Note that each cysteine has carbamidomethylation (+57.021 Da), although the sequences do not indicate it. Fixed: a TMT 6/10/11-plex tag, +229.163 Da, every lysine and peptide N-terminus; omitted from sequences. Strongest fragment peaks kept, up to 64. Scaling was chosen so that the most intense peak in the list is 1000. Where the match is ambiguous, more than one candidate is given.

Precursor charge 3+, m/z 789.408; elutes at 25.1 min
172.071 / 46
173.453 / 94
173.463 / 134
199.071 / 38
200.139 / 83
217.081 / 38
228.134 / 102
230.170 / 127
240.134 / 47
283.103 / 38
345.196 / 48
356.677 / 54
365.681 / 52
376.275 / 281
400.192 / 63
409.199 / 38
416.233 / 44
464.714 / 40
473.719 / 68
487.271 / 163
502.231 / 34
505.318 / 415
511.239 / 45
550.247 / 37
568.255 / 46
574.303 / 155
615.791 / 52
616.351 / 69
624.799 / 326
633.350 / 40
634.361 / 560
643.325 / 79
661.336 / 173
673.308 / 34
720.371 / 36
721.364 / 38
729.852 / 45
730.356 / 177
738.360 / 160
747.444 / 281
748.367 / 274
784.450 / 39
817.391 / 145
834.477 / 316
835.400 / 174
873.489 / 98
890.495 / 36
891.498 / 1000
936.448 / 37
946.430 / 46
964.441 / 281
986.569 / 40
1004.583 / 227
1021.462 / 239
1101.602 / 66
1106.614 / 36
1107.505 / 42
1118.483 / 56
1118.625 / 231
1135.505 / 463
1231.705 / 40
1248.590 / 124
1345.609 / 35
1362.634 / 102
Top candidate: DAASSSSEGNLNLGSLEEK
Confidence in the match: high
Also possible: -
Modifications: only the fixed ones
Calculated monoisotopic mass: 2365.2015 Da
Explained intensity: 81%
Source protein: A-kinase anchor protein 4 (AKAP4, Q5JQC9)
Residues: 59-77
Organism: Homo sapiens
Neutral mass: 2365.202 Da
Order not shown by the fragments: none
Matched peaks: int(GN) at 172.071 | int(SE-18) at 199.071 | int(NL-28) at 200.139 | int(SE) at 217.081 | int(NL) at 228.134 | intact tag at 230.170 | b_1 at 345.196 | y_1 at 376.275 | b_2 at 416.233 | b_3 at 487.271 | y_2 at 505.318 | b_4 at 574.303 | y_3-18 at 616.351 | y_3 at 634.361 | b_5-18 at 643.325 | b_5 at 661.336 | a_6 at 720.371 | b_6-18 at 730.356 | y_4 at 747.444 | b_6 at 748.367 | b_7-18 at 817.391 | y_5 at 834.477 | b_7 at 835.400 | y_6-18 at 873.489 | y_6 at 891.498 | a_8 at 936.448 | b_8-18 at 946.430 | b_8 at 964.441 | y_7-18 at 986.569 | y_7 at 1004.583 | b_9 at 1021.462 | y_8-17 at 1101.602 | a_10 at 1107.505 | b_10-17 at 1118.483 | y_8 at 1118.625 | b_10 at 1135.505 | y_9 at 1231.705 | b_11 at 1248.590 | b_12-17 at 1345.609 | b_12 at 1362.634

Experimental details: The sample under study is from Homo sapiens. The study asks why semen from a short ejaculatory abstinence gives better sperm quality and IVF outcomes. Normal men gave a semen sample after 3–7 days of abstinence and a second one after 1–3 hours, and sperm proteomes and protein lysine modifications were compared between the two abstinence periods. Sample conditions: material: sperm from semen; clinical group: normal. Digest: trypsin. The measurements used Orbitrap Fusion as the mass spectrometer and HCD for fragmentation.